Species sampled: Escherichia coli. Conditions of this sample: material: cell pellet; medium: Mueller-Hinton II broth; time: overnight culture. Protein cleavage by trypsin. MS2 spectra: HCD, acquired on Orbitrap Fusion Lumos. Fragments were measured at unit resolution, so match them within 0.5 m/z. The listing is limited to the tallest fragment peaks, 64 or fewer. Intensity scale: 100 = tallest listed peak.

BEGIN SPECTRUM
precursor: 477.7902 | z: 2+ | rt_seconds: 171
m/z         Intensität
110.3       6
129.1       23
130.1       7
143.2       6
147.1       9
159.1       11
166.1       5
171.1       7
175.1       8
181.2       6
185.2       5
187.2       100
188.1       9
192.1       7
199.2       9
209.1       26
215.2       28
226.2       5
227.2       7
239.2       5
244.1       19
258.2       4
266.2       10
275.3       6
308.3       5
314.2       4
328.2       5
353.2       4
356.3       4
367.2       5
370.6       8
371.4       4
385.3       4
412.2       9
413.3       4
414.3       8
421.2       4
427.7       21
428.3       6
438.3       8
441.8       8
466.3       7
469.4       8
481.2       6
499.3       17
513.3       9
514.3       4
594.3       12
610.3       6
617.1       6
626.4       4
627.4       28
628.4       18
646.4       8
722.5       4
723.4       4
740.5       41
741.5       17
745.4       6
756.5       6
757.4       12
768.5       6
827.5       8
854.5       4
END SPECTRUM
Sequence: TLINTHKK
Chance of being right: 99%
Modifications: none
Molecular formula: C42H75N13O12
Calculated monoisotopic mass: 953.5658 Da
Precursor error: +0.0 ppm
Share of listed intensity explained: 45%
Source protein: Glucitol operon repressor (srlR, P15082)
Residues: 71-78
Species: Escherichia coli
Observed mass: 953.566 Da
Residues whose order the peaks leave open: T1-L2
Fragment matches: 129.1: y1-H2O, 147.1: y1, 187.2: a2, 215.2: b2, 258.2: y2-NH3, 275.3: y2, 314.2: y5^2, 328.2: b3, 412.2: y3, 414.3: a4, 513.3: y4, 514.3: y4 isotope, 610.3: y5-NH3, 627.4: y5, 722.5: y6-H2O, 740.5: y6, 741.5: y6 isotope